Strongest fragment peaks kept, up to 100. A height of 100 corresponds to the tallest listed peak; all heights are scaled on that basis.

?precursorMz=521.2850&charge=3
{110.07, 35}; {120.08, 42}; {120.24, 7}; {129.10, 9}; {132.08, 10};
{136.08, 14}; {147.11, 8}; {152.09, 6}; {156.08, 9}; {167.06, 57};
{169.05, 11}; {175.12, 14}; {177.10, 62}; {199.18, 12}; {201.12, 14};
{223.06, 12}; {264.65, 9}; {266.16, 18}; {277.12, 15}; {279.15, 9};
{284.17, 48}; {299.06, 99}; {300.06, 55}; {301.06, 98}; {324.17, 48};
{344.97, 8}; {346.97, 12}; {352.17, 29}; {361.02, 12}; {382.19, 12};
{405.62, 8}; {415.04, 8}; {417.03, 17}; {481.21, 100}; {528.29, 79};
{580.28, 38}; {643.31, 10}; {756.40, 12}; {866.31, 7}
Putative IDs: {"(cam)-FFEVILIDPFHK": 0.75}
Assigned peaks:
y1+	147.11
y2+	284.17
y4+	528.29
y4++	264.65
y5+	643.31
y6+	756.40
b2+	352.17
b3+	481.21
b4+	580.28
y1-H2O+	129.10
y2-H2O+	266.16
a1+	177.10
a2+	324.17
int FE	277.12
int PFH	382.19
H immonium	110.07
F immonium	120.08

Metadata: The biological material was derived from Homo sapiens. Experimental condition: strain: RT-112; material: cultured cells; genotype: HDAC5 overexpression (lentiviral); health: urothelial carcinoma; medium: DMEM GlutaMAX with 10% fetal calf serum. Protease for the digest: trypsin. Instrument: Q Exactive, HCD.